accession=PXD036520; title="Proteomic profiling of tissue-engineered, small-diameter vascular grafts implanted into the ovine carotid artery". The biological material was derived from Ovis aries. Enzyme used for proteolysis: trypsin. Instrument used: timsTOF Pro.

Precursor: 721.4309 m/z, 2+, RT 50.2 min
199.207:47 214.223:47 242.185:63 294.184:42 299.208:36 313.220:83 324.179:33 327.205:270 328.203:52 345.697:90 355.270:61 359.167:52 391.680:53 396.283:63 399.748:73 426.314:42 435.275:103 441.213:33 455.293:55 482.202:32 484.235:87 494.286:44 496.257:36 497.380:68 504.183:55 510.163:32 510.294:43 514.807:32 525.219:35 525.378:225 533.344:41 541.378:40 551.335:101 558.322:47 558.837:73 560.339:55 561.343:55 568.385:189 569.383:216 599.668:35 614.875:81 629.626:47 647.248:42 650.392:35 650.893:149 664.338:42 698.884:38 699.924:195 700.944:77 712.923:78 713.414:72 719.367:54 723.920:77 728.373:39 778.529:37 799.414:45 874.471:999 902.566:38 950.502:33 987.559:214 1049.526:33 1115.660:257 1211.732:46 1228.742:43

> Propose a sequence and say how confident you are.
[Carbamyl]-VALKIPLNDIFR
Certainty: 85%
Other contenders: -

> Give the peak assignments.
242.185 = LK internal, 299.208 = a3, 327.205 = b3, 355.270 = LKI internal, 435.275 = y3, 455.293 = b4, 494.286 = y8++, 558.322 = y9++, 568.385 = b5, 614.875 = y10++, 650.392 = y11++, 664.338 = y5, 712.923 = prec-NH3++, 778.529 = b7, 874.471 = y7, 987.559 = y8, 1115.660 = y9, 1211.732 = y10-NH3, 1228.742 = y10

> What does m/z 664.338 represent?
The m/z 664.338 peak is y5, meaning the last 5 residues (NDIFR), charge 1+.

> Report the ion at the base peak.
At m/z 874.471: y7, corresponding to the last 7 residues (PLNDIFR), charge 1+.

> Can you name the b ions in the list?
b3, b4, b5 and b7.